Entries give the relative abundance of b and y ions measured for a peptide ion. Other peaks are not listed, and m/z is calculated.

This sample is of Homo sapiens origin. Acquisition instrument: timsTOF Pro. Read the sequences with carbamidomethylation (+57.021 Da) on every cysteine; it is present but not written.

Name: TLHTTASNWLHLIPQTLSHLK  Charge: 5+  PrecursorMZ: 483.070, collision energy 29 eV
260.197 = 50 (y2)
299.190 = 69 (y5++)
352.198 = 100 (b3)
397.256 = 58 (y3)
453.246 = 52 (b4)
462.269 = 60 (y8++)
484.288 = 51 (y4)
554.293 = 36 (b5)
597.372 = 36 (y5)
625.330 = 21 (b6)
631.817 = 52 (b11++)
688.359 = 44 (b12++)
698.420 = 57 (y6)
700.425 = 76 (y12++)
712.362 = 20 (b7)
826.405 = 40 (b8)
826.478 = 19 (y7)
923.531 = 10 (y8)
964.523 = 53 (b17++)
1012.485 = 20 (b9)
1036.615 = 10 (y9)
1125.569 = 20 (b10)

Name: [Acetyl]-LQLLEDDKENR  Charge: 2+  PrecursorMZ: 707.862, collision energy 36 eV
284.160 = 54 (b2)
289.162 = 95 (y2)
397.245 = 56 (b3)
418.204 = 40 (y3)
510.329 = 28 (b4)
546.299 = 71 (y4)
639.371 = 5 (b5)
661.326 = 54 (y5)
754.398 = 21 (b6)
776.353 = 68 (y6)
905.396 = 90 (y7)
1018.480 = 96 (y8)
1126.563 = 21 (b9)
1131.564 = 100 (y9)
1259.623 = 19 (y10)

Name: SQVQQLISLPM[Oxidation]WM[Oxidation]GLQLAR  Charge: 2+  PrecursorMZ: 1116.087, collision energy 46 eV
246.156 = 20 (y2)
315.166 = 49 (b3)
359.240 = 66 (y3)
443.225 = 39 (b4)
487.299 = 93 (y4)
571.283 = 48 (b5)
657.404 = 53 (y6)
684.367 = 40 (b6)
797.452 = 55 (b7)
804.440 = 26 (y7)
884.484 = 100 (b8)
990.519 = 41 (y8)
997.568 = 43 (b9)
1234.607 = 45 (y10)
1347.691 = 30 (y11)
1434.723 = 45 (y12)
1547.807 = 27 (y13)

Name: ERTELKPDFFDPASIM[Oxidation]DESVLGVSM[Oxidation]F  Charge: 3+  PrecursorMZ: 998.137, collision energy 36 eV
313.122 = 41 (y2)
400.154 = 100 (y3)
499.222 = 27 (y4)
556.244 = 64 (y5)
558.788 = 72 (b9++)
629.325 = 39 (b5)
632.322 = 62 (b10++)
669.328 = 74 (y6)
689.836 = 39 (b11++)
757.420 = 42 (b6)
768.396 = 24 (y7)
773.880 = 51 (b13++)
817.396 = 41 (b14++)
873.938 = 40 (b15++)
947.456 = 70 (b16++)
984.471 = 35 (y9)
1004.970 = 7 (b17++)
1069.491 = 64 (b18++)
1116.568 = 17 (b9)
1162.541 = 35 (b20++)
1219.083 = 47 (b21++)
1246.533 = 37 (y11)
1247.594 = 35 (b22++)
1263.637 = 19 (b10)
1297.128 = 53 (b23++)
1340.644 = 39 (b24++)
1614.739 = 15 (y15)

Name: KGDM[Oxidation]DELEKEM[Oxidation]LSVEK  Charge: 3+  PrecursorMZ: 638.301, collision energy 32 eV
276.155 = 64 (y2)
301.151 = 27 (b3)
375.224 = 50 (y3)
448.186 = 32 (b4)
462.256 = 42 (y4)
490.260 = 51 (y8++)
554.781 = 74 (y9++)
563.213 = 77 (b5)
575.340 = 52 (y5)
596.264 = 90 (b10++)
611.323 = 64 (y10++)
669.781 = 87 (b11++)
675.845 = 36 (y11++)
692.256 = 100 (b6)
722.375 = 34 (y6)
726.323 = 55 (b12++)
733.358 = 40 (y12++)
769.839 = 20 (b13++)
805.340 = 80 (b7)
806.876 = 77 (y13++)
819.373 = 48 (b14++)
851.418 = 58 (y7)
864.389 = 60 (y14++)
883.895 = 60 (b15++)
892.900 = 97 (y15++)
934.382 = 84 (b8)
979.513 = 66 (y8)
1062.477 = 50 (b9)
1108.555 = 10 (y9)
1191.520 = 20 (b10)

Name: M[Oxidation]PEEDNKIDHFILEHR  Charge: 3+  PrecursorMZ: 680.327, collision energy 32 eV
312.178 = 83 (y2)
407.732 = 100 (y6++)
441.220 = 39 (y3)
476.262 = 57 (y7++)
554.305 = 52 (y4)
590.317 = 95 (y9++)
613.261 = 70 (b10++)
654.365 = 57 (y10++)
667.389 = 38 (y5)
686.796 = 46 (b11++)
768.900 = 65 (y12++)
814.457 = 59 (y6)
833.421 = 67 (y13++)
860.345 = 48 (b7)
897.942 = 47 (y14++)
946.469 = 66 (y15++)
951.516 = 24 (y7)
1066.543 = 40 (y8)

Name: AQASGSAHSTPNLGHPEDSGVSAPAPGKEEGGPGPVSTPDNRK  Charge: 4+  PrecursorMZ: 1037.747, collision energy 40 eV
358.172 = 99 (b4)
417.257 = 17 (y3)
532.284 = 39 (y4)
629.337 = 67 (y5)
640.305 = 67 (b14++)
708.834 = 89 (b15++)
710.322 = 48 (b8)
730.384 = 73 (y6)
821.882 = 100 (b17++)
898.401 = 15 (b10)
911.458 = 16 (y18++)
1074.538 = 83 (y22++)
1164.036 = 92 (b25++)
1196.099 = 93 (y25++)
1253.612 = 67 (y26++)
1279.603 = 87 (b14)

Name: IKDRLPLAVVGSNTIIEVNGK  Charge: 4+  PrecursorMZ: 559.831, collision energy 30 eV
204.134 = 41 (y2)
318.177 = 36 (y3)
417.246 = 81 (y4)
418.771 = 56 (b7++)
454.290 = 40 (b8++)
503.824 = 37 (b9++)
513.314 = 30 (b4)
546.288 = 100 (y5)
553.358 = 7 (b10++)
581.869 = 46 (b11++)
615.838 = 48 (y12++)
625.385 = 32 (b12++)
626.398 = 13 (b5)
659.372 = 60 (y6)
682.406 = 62 (b13++)
723.451 = 32 (b6)
772.456 = 36 (y7)
836.535 = 21 (b7)
873.504 = 41 (y8)
907.572 = 40 (b8)
1006.641 = 52 (b9)
1105.709 = 18 (b10)

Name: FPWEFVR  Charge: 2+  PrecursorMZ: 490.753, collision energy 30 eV
421.256 = 70 (y3)
550.298 = 100 (y4)
560.250 = 59 (b4)
736.378 = 64 (y5)
833.430 = 76 (y6)

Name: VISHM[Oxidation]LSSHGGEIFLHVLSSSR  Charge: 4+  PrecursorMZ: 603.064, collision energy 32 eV
213.160 = 10 (b2)
262.151 = 12 (y2)
393.217 = 25 (y7++)
436.215 = 87 (y4)
436.221 = 79 (b8++)
449.759 = 34 (y8++)
504.750 = 25 (b9++)
523.293 = 35 (y9++)
533.261 = 27 (b10++)
549.299 = 98 (y5)
561.772 = 22 (b11++)
579.835 = 21 (y10++)
584.286 = 15 (b5)
626.293 = 29 (b12++)
644.356 = 25 (y11++)
648.367 = 100 (y6)
672.867 = 10 (y12++)
682.835 = 35 (b13++)
697.370 = 22 (b6)
701.378 = 24 (y13++)
756.369 = 24 (b14++)
769.907 = 35 (y14++)
784.402 = 13 (b7)
785.426 = 35 (y7)
812.911 = 4 (b15++)
813.423 = 17 (y15++)
871.434 = 10 (b8)
898.510 = 72 (y8)
913.481 = 19 (y17++)
986.999 = 15 (y18++)
987.517 = 9 (b18++)
1045.579 = 48 (y9)
1055.529 = 14 (y19++)